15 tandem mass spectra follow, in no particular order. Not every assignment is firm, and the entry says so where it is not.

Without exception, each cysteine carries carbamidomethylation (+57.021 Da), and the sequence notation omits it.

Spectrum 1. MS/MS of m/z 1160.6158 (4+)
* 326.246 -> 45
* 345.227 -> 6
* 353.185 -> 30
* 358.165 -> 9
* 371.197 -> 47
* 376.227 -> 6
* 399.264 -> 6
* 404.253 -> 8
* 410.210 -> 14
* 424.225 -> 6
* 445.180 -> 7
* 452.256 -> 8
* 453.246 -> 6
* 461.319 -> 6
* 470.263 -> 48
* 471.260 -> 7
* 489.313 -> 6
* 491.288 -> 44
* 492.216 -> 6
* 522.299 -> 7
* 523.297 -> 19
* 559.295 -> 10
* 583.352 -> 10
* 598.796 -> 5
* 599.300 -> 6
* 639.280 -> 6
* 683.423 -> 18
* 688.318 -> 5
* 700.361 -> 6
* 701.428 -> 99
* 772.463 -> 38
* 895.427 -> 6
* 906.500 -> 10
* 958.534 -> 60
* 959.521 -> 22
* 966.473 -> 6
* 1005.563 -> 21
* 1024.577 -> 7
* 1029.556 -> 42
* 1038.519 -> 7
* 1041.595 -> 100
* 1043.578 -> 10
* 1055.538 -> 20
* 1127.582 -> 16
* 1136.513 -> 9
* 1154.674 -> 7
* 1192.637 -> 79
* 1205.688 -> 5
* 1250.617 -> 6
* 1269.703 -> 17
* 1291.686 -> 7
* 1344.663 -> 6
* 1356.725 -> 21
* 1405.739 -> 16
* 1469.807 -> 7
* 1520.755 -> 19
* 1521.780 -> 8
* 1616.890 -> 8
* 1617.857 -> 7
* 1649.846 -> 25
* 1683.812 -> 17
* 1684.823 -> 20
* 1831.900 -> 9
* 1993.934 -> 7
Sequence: no peptide assigned
Neutral mass: 4638.434 Da

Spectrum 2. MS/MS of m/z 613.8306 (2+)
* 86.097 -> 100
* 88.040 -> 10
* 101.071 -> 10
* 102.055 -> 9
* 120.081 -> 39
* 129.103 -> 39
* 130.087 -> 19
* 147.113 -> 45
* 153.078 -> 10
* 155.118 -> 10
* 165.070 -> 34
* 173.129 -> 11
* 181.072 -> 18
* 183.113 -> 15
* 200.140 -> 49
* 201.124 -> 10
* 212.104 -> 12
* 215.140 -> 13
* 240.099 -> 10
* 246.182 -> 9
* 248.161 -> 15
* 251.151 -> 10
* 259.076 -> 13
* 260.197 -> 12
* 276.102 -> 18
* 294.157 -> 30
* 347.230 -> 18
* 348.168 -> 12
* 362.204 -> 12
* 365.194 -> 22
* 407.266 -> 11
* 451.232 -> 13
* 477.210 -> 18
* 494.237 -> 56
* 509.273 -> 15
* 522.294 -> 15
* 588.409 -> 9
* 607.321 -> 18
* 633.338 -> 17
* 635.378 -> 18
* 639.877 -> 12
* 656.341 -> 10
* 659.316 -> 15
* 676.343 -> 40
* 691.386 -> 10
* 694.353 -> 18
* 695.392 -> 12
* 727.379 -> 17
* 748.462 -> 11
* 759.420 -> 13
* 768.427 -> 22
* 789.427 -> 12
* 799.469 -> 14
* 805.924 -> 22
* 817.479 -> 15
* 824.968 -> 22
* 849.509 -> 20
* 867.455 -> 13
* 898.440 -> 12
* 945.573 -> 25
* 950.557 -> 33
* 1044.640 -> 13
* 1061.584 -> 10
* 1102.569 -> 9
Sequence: M[Oxidation]QTTLLDFIK as its M+1 isotope (0.99)
Neutral mass: 1225.647 Da (M+1 peak)
Ions assigned: 147.11: y1, 260.20: y2, 407.27: y3, 522.29: y4, 635.38: y5, 748.46: y6, 849.51: y7, 950.56: y8, 276.10: b2, 129.10: y1-H2O, 130.09: y1-NH3, 1061.58: y9-NH3, 212.10: b2-CH4SO, 259.08: b2-NH3, 86.10: immonium L/I, 88.04: immonium D, 101.07: immonium Q, 120.08: immonium F

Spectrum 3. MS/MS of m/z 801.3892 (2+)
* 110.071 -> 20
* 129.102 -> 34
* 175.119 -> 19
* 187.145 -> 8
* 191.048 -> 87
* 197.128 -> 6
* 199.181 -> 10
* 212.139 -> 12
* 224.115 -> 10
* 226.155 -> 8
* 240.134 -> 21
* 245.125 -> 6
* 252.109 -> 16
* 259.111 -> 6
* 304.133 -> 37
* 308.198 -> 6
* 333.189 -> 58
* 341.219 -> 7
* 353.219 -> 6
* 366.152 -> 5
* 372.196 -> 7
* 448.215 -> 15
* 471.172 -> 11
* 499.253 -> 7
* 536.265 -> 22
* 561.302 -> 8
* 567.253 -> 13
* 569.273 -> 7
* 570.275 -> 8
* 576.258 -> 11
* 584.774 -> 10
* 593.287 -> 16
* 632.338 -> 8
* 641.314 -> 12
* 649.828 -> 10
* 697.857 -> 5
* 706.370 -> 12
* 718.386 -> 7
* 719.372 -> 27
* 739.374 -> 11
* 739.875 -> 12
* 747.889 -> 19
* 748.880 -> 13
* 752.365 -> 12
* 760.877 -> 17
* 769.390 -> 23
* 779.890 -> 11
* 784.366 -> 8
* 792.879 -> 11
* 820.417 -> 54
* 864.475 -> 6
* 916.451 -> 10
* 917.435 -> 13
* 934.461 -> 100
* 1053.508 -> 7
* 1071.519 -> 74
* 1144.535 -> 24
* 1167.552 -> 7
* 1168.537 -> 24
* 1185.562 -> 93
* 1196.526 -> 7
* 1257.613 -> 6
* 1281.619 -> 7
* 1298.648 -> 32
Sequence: [Acetyl]-M[Oxidation]IINHNTSAIN[Deamidated]ASR as its M+1 isotope (0.90)
Neutral mass: 1600.764 Da (M+1 peak)
Ions assigned: 175.12: y1, 333.19: y3, 448.22: y4, 561.30: y5, 632.34: y6, 719.37: y7, 820.42: y8, 934.46: y9, 1071.52: y10, 536.27: y10 2+, 1185.56: y11, 593.29: y11 2+, 1298.65: y12, 649.83: y12 2+, 706.37: y13 2+, 245.13: y2-NH3, 916.45: y9-H2O, 917.44: y9-NH3, 1053.51: y10-H2O, 1167.55: y11-H2O, 1168.54: y11-NH3, 584.77: y11-NH3 2+, 1281.62: y12-NH3, 641.31: y12-NH3 2+, 697.86: y13-NH3 2+, 224.12: internal-NH-CO, 252.11: internal-NH, 341.22: internal-IIN, 366.15: internal-NHN, 110.07: immonium H

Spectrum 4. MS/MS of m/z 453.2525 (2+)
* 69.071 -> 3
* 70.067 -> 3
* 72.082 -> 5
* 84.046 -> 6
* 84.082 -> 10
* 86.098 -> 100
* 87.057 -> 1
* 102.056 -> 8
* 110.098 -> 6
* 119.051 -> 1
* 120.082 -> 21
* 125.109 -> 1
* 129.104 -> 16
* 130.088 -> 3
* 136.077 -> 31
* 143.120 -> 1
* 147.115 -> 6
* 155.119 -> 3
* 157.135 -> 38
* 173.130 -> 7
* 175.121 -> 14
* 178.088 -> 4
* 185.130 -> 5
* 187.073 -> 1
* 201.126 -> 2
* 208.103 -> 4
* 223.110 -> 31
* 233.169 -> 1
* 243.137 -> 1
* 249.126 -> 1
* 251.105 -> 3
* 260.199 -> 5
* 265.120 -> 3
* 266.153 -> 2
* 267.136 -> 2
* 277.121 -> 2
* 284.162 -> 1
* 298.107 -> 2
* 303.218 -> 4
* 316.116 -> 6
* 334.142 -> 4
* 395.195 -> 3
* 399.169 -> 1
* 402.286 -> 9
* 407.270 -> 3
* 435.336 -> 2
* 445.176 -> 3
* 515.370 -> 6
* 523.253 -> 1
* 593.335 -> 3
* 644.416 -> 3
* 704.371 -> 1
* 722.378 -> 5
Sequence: [Acetyl]-SEEIVRK as its M+3 isotope (0.99)
Neutral mass: 904.490 Da (M+3 peak)
Ions assigned: 147.12: y1, 303.22: y2, 402.29: y3, 515.37: y4, 644.42: y5, 129.10: y1-H2O, 130.09: y1-NH3, 102.06: a1, 72.08: immonium V, 84.05: immonium E-H2O, 84.08: immonium K-NH3, 86.10: immonium L/I

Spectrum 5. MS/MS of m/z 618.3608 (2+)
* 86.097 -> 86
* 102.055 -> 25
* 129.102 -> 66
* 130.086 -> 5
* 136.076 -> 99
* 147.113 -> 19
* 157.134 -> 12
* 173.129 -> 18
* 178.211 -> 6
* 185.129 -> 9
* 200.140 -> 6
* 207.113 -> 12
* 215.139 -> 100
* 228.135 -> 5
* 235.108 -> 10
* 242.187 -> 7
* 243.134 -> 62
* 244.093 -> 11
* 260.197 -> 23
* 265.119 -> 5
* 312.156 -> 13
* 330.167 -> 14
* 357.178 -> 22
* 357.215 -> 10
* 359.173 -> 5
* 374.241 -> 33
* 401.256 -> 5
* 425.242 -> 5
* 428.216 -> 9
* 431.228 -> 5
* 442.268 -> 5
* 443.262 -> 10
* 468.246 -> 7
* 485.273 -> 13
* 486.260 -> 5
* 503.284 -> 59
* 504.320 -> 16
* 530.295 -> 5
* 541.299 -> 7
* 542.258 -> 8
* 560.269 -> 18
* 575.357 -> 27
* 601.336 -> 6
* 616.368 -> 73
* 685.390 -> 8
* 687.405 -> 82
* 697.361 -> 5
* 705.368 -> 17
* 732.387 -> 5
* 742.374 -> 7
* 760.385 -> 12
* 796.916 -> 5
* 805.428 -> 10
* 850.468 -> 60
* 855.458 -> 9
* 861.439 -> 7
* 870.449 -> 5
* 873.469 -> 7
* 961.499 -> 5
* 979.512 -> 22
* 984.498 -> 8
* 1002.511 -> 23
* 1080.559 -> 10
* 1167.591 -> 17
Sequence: TIKNYLNQ[Deamidated]IK (0.45); TIKNYLNQIK as its M+1 isotope (0.30); TIKNYLN[Deamidated]QIK (0.15)
Neutral mass: 1234.707 Da
Ions assigned for the first candidate: 147.11: y1, 260.20: y2, 503.28: y4, 616.37: y5, 215.14: b2, 129.10: y1-H2O, 130.09: y1-NH3, 242.19: y2-H2O, 485.27: y4-H2O, 486.26: y4-NH3, 357.18: internal-LNQ[Deamidated], 86.10: immonium L/I, 136.08: immonium Y

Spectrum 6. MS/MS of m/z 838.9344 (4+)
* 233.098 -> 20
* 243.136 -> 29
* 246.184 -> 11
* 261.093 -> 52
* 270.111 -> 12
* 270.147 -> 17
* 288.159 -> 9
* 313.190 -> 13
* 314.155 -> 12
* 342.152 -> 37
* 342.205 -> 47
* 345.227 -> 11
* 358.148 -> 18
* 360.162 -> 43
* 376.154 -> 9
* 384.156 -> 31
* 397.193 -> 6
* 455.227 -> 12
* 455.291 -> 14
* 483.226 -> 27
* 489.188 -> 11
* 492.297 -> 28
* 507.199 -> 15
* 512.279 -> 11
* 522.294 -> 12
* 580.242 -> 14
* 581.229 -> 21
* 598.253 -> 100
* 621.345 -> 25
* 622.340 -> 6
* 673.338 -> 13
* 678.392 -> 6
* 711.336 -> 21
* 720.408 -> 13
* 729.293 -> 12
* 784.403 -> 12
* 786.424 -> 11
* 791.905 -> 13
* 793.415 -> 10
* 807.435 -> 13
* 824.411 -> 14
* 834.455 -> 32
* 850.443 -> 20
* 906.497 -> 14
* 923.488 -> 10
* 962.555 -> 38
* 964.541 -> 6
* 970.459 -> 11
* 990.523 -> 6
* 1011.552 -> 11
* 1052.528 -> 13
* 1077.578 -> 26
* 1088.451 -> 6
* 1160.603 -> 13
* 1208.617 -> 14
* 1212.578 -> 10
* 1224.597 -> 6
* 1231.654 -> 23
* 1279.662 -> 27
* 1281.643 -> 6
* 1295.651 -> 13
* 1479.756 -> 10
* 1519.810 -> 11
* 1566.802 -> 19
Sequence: unknown
Neutral mass: 3351.708 Da

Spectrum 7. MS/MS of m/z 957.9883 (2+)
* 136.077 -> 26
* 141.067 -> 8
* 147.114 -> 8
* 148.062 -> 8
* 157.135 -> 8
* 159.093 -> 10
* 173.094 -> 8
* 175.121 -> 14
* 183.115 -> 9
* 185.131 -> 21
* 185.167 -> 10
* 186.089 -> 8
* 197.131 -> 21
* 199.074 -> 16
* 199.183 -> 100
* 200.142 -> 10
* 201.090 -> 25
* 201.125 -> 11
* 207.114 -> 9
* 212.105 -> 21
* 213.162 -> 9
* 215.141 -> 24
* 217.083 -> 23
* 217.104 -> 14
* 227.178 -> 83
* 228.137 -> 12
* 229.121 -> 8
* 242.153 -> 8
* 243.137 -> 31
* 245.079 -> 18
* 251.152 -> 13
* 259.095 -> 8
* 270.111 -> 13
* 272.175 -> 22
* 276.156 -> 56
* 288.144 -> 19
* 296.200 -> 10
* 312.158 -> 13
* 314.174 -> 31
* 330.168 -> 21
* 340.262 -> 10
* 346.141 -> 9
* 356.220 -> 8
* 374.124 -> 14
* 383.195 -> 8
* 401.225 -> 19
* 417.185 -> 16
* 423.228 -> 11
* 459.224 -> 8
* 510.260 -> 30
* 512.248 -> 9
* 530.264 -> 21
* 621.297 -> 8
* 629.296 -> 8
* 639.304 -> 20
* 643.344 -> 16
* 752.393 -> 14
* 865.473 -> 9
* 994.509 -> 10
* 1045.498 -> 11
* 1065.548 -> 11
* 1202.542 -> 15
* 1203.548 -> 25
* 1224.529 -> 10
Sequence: no confident match
Neutral mass: 1913.962 Da

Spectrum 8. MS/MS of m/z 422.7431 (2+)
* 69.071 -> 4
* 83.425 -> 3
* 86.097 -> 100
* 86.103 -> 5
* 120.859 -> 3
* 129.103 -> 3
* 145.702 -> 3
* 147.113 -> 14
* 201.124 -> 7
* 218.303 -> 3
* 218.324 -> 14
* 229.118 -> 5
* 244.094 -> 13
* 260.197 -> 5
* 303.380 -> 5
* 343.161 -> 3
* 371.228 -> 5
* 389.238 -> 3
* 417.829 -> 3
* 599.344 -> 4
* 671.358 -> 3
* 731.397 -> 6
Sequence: IN[Deamidated]NLEIK (0.98)
Neutral mass: 843.472 Da
Ions assigned: 147.11: y1, 260.20: y2, 389.24: y3, 731.40: y6, 229.12: b2, 343.16: b3, 129.10: y1-H2O, 371.23: y3-H2O, 599.34: y5-NH3, 201.12: a2, 86.10: immonium L/I

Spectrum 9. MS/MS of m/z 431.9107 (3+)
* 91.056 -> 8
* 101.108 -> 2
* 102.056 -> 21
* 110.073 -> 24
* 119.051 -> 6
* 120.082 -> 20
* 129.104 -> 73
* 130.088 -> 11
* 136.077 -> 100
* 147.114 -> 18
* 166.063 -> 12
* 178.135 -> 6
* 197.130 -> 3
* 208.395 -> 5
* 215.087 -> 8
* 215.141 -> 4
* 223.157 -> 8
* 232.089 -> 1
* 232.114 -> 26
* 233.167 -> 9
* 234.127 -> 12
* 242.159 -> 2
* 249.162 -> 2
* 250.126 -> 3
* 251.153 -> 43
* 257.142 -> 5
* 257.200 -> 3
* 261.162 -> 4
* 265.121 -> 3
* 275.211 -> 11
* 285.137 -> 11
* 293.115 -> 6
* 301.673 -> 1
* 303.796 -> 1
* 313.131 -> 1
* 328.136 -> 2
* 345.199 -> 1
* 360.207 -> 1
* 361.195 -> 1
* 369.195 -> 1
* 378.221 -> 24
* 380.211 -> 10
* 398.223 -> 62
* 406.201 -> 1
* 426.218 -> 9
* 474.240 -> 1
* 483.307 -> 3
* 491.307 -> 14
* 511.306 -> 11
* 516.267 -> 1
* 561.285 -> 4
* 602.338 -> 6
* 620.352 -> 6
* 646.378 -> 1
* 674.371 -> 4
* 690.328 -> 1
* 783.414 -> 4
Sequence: not identified
Neutral mass: 1292.710 Da

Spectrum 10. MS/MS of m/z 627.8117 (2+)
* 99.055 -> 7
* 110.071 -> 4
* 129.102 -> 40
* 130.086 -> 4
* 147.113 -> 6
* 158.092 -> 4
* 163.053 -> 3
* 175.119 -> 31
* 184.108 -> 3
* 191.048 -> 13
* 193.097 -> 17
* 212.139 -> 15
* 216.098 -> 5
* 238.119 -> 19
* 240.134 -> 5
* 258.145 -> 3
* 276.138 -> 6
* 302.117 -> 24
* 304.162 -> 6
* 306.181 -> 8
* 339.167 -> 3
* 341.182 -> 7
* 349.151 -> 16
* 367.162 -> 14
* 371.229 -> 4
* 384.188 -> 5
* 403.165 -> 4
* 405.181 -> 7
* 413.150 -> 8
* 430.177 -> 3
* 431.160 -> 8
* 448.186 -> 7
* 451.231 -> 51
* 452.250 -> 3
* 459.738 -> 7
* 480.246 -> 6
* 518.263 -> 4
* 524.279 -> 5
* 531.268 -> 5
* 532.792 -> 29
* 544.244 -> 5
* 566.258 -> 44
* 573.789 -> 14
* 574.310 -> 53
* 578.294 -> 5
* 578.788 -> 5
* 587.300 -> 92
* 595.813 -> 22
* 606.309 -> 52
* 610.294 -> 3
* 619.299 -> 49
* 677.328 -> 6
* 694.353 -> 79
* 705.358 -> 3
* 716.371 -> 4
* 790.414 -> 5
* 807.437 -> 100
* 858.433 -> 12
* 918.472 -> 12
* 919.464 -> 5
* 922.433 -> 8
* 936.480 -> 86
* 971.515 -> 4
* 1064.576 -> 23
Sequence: [Acetyl]-M[Oxidation]KEIKDFER as its M+1 isotope (0.90)
Neutral mass: 1253.609 Da (M+1 peak)
Ions assigned: 175.12: y1, 304.16: y2, 451.23: y3, 566.26: y4, 694.35: y5, 807.44: y6, 936.48: y7, 1064.58: y8, 532.79: y8 2+, 158.09: y1-NH3, 677.33: y5-NH3, 339.17: y5-NH3 2+, 790.41: y6-NH3, 918.47: y7-H2O, 459.74: y7-H2O 2+, 524.28: y8-NH3 2+, 240.13: internal-KE-H2O, 258.15: internal-KE, 371.23: internal-KEI, 919.46: y7-H2O isotope

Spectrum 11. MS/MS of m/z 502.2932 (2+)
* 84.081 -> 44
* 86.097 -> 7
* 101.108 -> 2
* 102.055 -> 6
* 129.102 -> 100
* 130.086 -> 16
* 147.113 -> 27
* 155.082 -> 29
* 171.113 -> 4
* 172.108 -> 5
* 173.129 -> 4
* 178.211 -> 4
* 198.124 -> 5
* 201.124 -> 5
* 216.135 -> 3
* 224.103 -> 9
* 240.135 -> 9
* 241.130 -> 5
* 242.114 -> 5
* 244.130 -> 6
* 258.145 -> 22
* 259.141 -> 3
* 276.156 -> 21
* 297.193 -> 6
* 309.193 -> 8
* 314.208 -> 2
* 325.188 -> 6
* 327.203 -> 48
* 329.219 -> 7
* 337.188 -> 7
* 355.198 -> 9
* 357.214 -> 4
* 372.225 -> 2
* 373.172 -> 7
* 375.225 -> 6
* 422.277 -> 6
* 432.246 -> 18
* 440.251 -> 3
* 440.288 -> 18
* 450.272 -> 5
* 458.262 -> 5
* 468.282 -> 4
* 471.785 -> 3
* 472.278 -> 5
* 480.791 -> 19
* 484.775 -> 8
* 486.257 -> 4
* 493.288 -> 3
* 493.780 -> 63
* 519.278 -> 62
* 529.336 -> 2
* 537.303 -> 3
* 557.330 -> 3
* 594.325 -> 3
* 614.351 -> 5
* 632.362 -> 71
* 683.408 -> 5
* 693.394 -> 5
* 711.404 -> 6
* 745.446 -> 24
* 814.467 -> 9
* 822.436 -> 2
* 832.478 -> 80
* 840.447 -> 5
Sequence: unidentified
Neutral mass: 1002.572 Da

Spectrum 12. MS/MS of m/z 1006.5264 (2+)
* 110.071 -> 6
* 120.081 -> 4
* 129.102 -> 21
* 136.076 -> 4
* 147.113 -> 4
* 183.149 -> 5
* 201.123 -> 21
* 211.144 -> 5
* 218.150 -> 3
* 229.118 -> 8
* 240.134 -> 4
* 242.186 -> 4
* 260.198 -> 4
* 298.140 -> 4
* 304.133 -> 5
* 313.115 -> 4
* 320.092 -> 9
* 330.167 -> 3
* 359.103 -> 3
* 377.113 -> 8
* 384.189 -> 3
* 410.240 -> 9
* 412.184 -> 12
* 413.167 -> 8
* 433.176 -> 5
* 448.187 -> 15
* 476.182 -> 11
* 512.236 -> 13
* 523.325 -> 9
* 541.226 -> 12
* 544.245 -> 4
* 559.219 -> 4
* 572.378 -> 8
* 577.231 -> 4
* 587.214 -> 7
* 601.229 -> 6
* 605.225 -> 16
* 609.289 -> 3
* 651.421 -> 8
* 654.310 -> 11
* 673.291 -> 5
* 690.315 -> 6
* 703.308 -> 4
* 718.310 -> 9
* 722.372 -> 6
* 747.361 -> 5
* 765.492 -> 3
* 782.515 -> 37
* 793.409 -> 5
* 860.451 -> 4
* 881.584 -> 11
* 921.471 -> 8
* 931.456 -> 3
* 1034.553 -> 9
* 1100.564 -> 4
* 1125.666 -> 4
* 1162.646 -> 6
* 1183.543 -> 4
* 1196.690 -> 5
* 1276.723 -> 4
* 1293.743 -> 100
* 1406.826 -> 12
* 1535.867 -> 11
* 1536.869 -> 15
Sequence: GDM[Oxidation]GVEIPAEDVPIAQLKI as its M+1 isotope (0.99)
Neutral mass: 2011.038 Da (M+1 peak)
Ions assigned: 260.20: y2, 572.38: y5, 782.52: y7, 881.58: y8, 1196.69: y11, 1293.74: y12, 1406.83: y13, 1535.87: y14, 320.09: b3, 377.11: b4, 476.18: b5, 605.23: b6, 718.31: b7, 242.19: y2-H2O, 765.49: y7-NH3, 1276.72: y12-NH3, 313.12: b4-CH4SO, 359.10: b4-H2O, 412.18: b5-CH4SO, 541.23: b6-CH4SO, 587.21: b6-H2O, 654.31: b7-CH4SO, 448.19: a5, 577.23: a6, 690.32: a7, 183.15: internal-IP-CO, 201.12: internal-VE-CO, 211.14: internal-IP, 229.12: internal-VE, 298.14: internal-PAE, 304.13: internal-M[Oxidation]GV, 410.24: internal-PIAQ, 413.17: internal-PAED, 433.18: internal-M[Oxidation]GVE, 512.24: internal-PAEDV, 523.33: internal-PIAQL, 609.29: internal-PAEDVP, 651.42: internal-PIAQLK, 1536.87: y14 isotope

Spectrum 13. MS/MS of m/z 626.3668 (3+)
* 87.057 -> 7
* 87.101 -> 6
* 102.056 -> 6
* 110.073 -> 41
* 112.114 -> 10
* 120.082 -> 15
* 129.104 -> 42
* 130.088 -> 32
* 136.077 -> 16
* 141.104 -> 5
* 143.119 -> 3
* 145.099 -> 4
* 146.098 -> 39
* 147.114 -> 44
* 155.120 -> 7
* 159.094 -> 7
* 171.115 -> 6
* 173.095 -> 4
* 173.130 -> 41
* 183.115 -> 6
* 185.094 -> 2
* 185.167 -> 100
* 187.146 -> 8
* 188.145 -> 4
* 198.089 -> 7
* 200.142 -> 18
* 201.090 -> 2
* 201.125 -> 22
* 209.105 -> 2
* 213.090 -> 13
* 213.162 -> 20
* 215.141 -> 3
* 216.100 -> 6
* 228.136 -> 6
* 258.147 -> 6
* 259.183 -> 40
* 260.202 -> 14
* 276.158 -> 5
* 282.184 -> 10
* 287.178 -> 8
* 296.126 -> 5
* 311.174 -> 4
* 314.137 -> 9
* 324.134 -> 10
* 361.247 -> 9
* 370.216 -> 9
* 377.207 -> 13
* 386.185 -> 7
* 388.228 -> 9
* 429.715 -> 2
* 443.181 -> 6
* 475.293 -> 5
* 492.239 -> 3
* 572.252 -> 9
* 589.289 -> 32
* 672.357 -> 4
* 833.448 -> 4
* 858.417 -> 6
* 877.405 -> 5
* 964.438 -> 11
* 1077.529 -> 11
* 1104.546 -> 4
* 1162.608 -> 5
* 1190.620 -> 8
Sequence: [Acetyl]-SGHARIIAN[Deamidated]NILVNTLK (0.55); [Acetyl]-SGHARIIANN[Deamidated]ILVNTLK (0.35); [Acetyl]-SGHARIIANNILVNTLK as its M+1 isotope (0.10)
Neutral mass: 1876.079 Da
Ions assigned for the first candidate: 147.11: y1, 260.20: y2, 361.25: y3, 475.29: y4, 324.13: b3, 198.09: b4 2+, 129.10: y1-H2O, 130.09: y1-NH3, 102.06: a1, 87.06: immonium N, 110.07: immonium H

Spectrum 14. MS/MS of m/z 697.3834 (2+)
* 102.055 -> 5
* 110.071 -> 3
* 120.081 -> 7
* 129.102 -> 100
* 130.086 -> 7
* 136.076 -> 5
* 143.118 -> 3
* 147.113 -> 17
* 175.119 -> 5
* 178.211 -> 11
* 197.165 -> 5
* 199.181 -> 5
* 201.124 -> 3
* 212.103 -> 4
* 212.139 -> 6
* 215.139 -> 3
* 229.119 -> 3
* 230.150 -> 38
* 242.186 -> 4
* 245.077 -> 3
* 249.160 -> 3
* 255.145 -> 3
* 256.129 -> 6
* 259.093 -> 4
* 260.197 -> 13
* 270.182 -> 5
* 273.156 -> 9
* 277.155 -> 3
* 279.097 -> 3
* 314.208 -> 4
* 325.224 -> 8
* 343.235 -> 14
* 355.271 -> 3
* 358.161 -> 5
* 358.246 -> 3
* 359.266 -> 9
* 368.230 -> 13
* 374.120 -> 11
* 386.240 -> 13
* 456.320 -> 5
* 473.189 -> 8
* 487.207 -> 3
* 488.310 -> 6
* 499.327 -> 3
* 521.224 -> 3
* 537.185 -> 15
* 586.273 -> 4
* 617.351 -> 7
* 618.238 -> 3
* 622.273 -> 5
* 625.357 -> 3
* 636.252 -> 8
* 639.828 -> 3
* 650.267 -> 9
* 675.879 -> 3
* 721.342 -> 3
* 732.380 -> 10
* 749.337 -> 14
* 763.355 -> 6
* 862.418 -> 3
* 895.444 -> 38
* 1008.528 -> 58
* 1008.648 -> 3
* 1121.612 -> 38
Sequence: [Acetyl]-TKIIYDEEVLK as its M+1 isotope (0.90)
Neutral mass: 1392.752 Da (M+1 peak)
Ions assigned: 147.11: y1, 260.20: y2, 359.27: y3, 488.31: y4, 617.35: y5, 732.38: y6, 895.44: y7, 1008.53: y8, 1121.61: y9, 625.36: y10 2+, 129.10: y1-H2O, 130.09: y1-NH3, 242.19: y2-H2O, 355.27: internal-KII, 358.16: internal-EEV, 374.12: internal-DEE, 473.19: internal-DEEV, 521.22: internal-IYDE, 537.19: internal-YDEE, 102.06: immonium E, 136.08: immonium Y

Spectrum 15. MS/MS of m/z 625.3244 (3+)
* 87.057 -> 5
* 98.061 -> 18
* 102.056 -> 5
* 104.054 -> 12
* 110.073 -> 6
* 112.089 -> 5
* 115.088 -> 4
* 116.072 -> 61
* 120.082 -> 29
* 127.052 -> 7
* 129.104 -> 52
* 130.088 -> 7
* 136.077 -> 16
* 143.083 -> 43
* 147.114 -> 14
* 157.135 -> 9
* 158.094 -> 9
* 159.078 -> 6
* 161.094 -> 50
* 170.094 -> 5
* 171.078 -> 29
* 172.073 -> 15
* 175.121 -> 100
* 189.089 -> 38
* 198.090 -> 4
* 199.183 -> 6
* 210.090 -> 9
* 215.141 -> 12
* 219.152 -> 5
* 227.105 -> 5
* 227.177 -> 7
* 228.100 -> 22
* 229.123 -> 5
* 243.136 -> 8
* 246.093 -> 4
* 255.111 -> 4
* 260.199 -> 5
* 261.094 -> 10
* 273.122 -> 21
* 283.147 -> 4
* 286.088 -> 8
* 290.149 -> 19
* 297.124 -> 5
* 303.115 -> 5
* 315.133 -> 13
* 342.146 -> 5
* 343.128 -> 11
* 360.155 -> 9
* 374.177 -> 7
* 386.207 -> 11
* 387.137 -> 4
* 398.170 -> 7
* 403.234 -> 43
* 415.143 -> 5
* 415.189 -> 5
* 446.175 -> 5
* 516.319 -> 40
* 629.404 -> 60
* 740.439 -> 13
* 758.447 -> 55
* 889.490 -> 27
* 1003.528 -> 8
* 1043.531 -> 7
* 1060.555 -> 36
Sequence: no reliable match
Neutral mass: 1872.951 Da

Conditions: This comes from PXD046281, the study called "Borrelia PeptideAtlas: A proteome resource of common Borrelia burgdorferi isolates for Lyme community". The sample was sourced from Borreliella burgdorferi.